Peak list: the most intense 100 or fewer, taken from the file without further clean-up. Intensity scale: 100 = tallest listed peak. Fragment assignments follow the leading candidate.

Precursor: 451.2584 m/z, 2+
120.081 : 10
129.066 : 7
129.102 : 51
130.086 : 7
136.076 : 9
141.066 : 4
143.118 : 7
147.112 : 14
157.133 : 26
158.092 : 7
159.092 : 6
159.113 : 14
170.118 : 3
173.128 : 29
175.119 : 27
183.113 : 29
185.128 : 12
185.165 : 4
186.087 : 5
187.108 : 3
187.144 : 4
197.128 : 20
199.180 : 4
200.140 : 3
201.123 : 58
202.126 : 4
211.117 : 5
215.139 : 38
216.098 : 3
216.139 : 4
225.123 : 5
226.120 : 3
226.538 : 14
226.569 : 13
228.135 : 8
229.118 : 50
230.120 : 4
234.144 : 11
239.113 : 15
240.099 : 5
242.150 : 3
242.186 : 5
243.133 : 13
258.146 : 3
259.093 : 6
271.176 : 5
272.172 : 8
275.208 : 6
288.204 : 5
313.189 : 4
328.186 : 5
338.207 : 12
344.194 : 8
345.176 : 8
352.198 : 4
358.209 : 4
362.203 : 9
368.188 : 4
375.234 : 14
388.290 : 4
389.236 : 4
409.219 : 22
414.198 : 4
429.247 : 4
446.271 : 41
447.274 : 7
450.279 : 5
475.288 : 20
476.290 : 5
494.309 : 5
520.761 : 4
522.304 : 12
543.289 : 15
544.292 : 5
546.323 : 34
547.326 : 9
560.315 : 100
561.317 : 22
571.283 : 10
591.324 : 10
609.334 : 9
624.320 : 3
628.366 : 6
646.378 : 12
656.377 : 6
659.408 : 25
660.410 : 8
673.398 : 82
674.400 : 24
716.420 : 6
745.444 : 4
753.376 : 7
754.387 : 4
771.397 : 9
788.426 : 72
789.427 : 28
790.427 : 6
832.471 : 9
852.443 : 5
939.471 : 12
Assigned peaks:
ion	m/z
y1 +R	175.119
y2 +I	288.204
y3 +S	375.234
y4 +A	446.271
y5 +N	560.315
y6 +I	673.398
y7 +D	788.426
b2 +LD	229.118
y1-NH3	158.092
y2-NH3	271.176
y3-NH3	358.209
y4-NH3	429.247
y5-NH3	543.289
y6-NH3	656.377
y7-NH3	771.397
a2	201.123
NA internal	186.087
IN-CO internal	200.140
IN internal	228.135
DINA internal	414.198
a2+i	202.126
b2+i	230.120
y4+i	447.274
y5-NH3+i	544.292
y5+i	561.317
y6+i	674.400
y7+i	789.427
y7+2i	790.427
ID: LDINASIR (confidence 0.99)
Mods: none
Chemical formula: C38H68N12O13
Bonds covered: 7 of 7
Residues whose order the peaks leave open: none

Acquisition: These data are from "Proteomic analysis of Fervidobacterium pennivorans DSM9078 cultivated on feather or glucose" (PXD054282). Sample origin: Fervidobacterium pennivorans DSM 9078. Peptides were produced with trypsin as the protease. MS used: Orbitrap Exploris 480.